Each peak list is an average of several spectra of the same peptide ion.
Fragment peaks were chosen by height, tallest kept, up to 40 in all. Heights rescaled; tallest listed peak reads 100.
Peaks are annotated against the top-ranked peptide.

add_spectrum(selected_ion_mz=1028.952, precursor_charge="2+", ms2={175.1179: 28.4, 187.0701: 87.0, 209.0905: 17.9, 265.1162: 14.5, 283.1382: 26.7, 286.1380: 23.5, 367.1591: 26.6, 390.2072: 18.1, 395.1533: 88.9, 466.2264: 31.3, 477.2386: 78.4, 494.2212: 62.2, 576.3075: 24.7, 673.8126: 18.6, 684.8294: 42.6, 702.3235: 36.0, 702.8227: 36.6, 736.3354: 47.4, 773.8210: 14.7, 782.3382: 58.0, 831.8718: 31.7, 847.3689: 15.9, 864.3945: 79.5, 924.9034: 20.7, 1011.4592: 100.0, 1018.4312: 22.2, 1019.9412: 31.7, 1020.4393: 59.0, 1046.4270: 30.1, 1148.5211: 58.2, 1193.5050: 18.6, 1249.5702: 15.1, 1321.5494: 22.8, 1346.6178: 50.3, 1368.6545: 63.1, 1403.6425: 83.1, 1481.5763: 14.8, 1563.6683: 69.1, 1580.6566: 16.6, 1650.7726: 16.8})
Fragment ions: y1 at 175.1179, y3 at 390.2072, y4 at 477.2386, y5 at 576.3075, y6 at 736.3354, y7 at 864.3945, y8 at 1011.4592, y9 at 1148.5211, y10 at 1249.5702, y11 at 1346.6178, y11++ at 673.8126, y12 at 1403.6425, y12++ at 702.3235, y13 at 1563.6683, y13++ at 782.3382, y14++ at 831.8718, y16++ at 924.9034, b2 at 209.0905, b4 at 395.1533, b5 at 494.2212, b10 at 1046.4270, b11 at 1193.5050, b12 at 1321.5494, b13 at 1481.5763, b14 at 1580.6566, y7-NH3 at 847.3689, y13-NH3++ at 773.8210, a4 at 367.1591, a5 at 466.2264, a10 at 1018.4312, p-H2O++ at 1019.9412, p-NH3++ at 1020.4393, internal GE at 187.0701, internal GEV at 286.1380, y12++ M+1 at 702.8227
Assignment: Q(pyro)PGEVC(cam)GPTHFQC(cam)VSTNR, probability 0.99
Chemical formula: C85H129N27O29S2; Calculated mass: 2055.8891 Da; Backbone bonds with an ion: 14 of 17; Source protein: Basement membrane-specific heparan sulfate proteoglycan core protein (Hspg2, Q05793); Location: 363-380; Order taken from the database: Q1-P2, G3-E4, T16-N17

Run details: Derived from Mus musculus. Fragmentation by HCD.